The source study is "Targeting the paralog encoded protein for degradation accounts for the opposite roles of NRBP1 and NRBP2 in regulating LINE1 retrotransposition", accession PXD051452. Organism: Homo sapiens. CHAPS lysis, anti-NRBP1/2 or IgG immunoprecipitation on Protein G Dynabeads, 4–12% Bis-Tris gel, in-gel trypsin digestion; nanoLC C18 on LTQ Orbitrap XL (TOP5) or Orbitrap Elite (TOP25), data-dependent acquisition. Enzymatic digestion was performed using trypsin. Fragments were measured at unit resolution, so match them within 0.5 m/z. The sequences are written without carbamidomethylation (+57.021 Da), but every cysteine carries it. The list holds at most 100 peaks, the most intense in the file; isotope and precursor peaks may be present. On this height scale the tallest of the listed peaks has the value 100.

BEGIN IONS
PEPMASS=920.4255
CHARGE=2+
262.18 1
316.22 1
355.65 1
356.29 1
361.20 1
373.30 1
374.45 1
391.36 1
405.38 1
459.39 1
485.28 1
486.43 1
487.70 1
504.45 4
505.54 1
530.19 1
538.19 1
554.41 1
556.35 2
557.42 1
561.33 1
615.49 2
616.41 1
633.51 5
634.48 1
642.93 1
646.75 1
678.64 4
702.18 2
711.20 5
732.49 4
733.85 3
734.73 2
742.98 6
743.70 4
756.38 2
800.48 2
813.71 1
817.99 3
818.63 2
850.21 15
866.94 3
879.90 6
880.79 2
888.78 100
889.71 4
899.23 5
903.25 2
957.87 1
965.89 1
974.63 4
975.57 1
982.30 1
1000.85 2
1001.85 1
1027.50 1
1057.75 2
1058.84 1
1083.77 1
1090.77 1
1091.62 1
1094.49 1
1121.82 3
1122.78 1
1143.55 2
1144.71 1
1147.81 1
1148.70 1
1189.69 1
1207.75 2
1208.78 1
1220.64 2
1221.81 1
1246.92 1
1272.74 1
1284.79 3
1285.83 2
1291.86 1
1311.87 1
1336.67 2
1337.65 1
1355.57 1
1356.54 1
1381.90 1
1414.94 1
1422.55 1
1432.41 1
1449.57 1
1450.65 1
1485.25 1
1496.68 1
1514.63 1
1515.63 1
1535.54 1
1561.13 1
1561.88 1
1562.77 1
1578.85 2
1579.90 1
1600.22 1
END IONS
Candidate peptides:
1. (+26)-DVDEAYM(ox)NKVELESR - 90%
PTMs: an acetaldehyde adduct on the N-terminus and oxidation on M7; Error: +0.4 ppm; Share of listed intensity explained: 25%; Bond coverage: 10 of 14; From protein: Keratin, type II cytoskeletal 8 (KRT8, P05787); Neutral mass: 1838.836 Da; Order taken from the database: N8-K9, L12-R15
Fragment matches:
  850.21 y14^2
  742.98 y12^2
  633.51 y5
  678.64 y11^2
  504.45 y4
  732.49 y6
  974.63 y8
  1284.79 y10
  1121.82 y9
  800.48 y13^2
  1336.67 b11
  1207.75 b10
  615.49 y5-H2O
  1285.83 y10+i
  1122.78 y9+i
  975.57 y8+i
  1337.65 b11+i
  634.48 y5+i
  1208.78 b10+i
  505.54 y4+i